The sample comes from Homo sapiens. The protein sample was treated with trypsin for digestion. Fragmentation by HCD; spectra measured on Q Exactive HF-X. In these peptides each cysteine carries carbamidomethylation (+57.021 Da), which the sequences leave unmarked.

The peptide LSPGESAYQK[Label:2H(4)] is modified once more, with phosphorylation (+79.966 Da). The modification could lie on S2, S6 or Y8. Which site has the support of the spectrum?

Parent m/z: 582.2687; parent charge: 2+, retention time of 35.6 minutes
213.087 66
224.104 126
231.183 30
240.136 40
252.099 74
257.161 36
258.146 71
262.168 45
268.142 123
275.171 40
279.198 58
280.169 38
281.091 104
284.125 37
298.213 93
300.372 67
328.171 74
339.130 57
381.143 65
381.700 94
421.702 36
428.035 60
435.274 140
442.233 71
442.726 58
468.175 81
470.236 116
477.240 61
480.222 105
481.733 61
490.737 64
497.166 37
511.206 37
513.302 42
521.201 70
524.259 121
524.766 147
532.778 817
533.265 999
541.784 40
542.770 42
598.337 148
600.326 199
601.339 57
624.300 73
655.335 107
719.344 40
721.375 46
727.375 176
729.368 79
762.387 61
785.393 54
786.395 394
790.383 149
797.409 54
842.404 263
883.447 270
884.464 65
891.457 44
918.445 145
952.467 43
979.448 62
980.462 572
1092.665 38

LS[Phospho]PGESAYQK[Label:2H(4)], with S2 as the site. The observation of y5 at 600.326, y7 at 786.395 and y8 at 883.447 is consistent with S2 and inconsistent with S6. The evidence from y5 at 600.326, y7 at 786.395 and y8 at 883.447 fits S2 and not Y8.

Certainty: 99%
Peak annotations:
y7 786.395
y8 883.447
y5 600.326
b2 281.091
y6 729.368
b7-98 624.300
y8^2+ 442.233
y2 279.198
y2-17 262.168
y9-98 952.467
y4 513.302
b3-98 280.169